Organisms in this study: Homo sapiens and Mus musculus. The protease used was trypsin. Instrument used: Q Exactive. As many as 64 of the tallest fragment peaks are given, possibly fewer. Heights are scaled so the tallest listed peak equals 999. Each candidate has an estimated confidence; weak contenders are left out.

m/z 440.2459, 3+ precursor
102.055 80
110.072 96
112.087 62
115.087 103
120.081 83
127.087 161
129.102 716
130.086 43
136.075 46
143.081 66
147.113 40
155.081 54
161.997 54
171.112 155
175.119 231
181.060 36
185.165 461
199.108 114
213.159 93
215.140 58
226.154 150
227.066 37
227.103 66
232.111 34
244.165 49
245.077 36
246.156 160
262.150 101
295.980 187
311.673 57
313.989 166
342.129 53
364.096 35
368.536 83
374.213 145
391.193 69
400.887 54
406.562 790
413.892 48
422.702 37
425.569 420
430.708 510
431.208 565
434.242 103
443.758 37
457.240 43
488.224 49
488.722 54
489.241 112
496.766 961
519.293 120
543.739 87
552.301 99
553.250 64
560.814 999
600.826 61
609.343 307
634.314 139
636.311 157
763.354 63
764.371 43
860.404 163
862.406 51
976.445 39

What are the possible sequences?
1) TPKIQEQYRR, firm

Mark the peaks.
E immonium at 102.055 | R-NH3 immonium at 112.087 | Y immonium at 136.075 | a2+ at 171.112 | y1+ at 175.119 | b2+ at 199.108 | y4++ at 311.673 | y8+++ at 374.213 | y9+++ at 406.562 | p-H2O+++ at 434.242 | y7++ at 496.766 | y8-NH3++ at 552.301 | y8++ at 560.814 | y9-NH3++ at 600.826 | y9++ at 609.343 | y6-NH3+ at 862.406
Likely also present: VIEDPEDKESR [z=3] - b2+ at 213.159 | y2+ at 262.150 | y3+ at 391.193 | y5+ at 634.314 | y6+ at 763.354 | y7+ at 860.404